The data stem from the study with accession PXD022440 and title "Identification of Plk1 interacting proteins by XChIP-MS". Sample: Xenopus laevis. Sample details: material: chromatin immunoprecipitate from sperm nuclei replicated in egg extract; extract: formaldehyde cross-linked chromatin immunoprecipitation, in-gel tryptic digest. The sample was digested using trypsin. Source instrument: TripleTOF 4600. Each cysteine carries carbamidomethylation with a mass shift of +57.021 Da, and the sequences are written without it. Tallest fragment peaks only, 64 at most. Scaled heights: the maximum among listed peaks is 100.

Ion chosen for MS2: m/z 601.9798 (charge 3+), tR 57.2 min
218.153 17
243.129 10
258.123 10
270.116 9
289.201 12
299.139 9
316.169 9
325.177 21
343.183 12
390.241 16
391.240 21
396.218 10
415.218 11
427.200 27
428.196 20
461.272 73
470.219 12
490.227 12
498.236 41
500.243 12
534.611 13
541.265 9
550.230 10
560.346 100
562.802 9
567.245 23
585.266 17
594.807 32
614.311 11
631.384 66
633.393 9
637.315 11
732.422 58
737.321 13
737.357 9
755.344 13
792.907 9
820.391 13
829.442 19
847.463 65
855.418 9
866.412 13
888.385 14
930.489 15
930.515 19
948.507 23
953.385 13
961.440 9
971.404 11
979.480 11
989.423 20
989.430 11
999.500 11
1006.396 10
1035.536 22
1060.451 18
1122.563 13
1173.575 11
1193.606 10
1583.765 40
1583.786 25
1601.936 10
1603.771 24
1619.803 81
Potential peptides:
* ALPSGGQASSTDTAVATAAK	almost certain
Theoretical neutral mass: 1802.9010 Da
Explained intensity: 51%
Cleavages seen: 12 of 19
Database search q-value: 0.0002
Order not shown by the fragments: A1-L2, P3-Q7, T17-A18, A19-K20
Peak labels: 218.153 is y2, 299.139 is int PSGG, 390.241 is y4, 415.218 is y9-H2O 2+, 427.200 is int PSGGQ, 461.272 is y5, 498.236 is int PSGGQA, 560.346 is y6, 631.384 is y7, 732.422 is y8, 829.442 is y9-H2O, 847.463 is y9, 930.489 is y10-H2O, 948.507 is y10, 1035.536 is y11, 1122.563 is y12, 1193.606 is y13, 1619.803 is y18